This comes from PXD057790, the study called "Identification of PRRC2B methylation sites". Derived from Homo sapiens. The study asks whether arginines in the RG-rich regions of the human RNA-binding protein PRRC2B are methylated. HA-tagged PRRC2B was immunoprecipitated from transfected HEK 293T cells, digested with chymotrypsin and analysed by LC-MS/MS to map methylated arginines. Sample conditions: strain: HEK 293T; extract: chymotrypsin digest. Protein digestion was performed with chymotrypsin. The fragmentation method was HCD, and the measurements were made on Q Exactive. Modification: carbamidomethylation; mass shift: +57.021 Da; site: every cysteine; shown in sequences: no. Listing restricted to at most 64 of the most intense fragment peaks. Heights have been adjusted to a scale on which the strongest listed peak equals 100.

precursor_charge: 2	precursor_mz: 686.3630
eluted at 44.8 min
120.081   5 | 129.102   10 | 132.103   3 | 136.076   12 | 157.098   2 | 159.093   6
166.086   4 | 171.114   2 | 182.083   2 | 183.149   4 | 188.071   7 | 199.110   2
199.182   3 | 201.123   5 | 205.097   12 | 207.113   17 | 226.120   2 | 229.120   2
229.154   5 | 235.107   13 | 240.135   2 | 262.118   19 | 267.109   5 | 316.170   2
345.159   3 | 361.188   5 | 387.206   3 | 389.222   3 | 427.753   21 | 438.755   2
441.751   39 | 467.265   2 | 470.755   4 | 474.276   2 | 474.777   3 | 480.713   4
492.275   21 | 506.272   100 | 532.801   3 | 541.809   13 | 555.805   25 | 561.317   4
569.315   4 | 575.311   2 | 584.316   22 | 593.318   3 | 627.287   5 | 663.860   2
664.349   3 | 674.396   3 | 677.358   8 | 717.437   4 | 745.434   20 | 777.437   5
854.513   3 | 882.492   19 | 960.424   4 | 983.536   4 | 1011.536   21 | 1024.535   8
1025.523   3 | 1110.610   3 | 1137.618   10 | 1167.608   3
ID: AYLGRLAHEVGW
Probability: 99%
Also possible: none
Chemical formula: C64H94N18O16 | Theoretical neutral mass: 1370.7095 Da | Precursor error: +1.4 ppm | Cleavages seen: 9 of 11 | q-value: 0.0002 | Protein's organism: Homo sapiens | Observed mass: 1370.711 Da | Order not fixed by the main ion series: A1-Y2, G4-R5
What each peak is: b9 2+ (506.27) | b8 2+ (441.75) | b10 2+ (555.81) | b11 2+ (584.32) | b9 (1011.54) | b7 (745.43) | y2 (262.12) | b8 (882.49) | a2 (207.11) | b2 (235.11) | y1 (205.10) | Imm-Y (136.08) | int. VG-CO (129.10) | y10 (1137.62) | prec-H2O 2+ (677.36) | y9 (1024.54) | Imm-W (159.09) | y3 (361.19) | int. HE (267.11) | int. EV-CO (201.12) | y5 (627.29) | a9 (983.54) | b5 (561.32) | a7 (717.44) | y10 2+ (569.32) | b4-H2O (387.21) | b10 (1110.61) | b6 (674.40) | int. EV (229.12) | int. LG (171.11) | int. VG (157.10) | b11-H2O 2+ (575.31)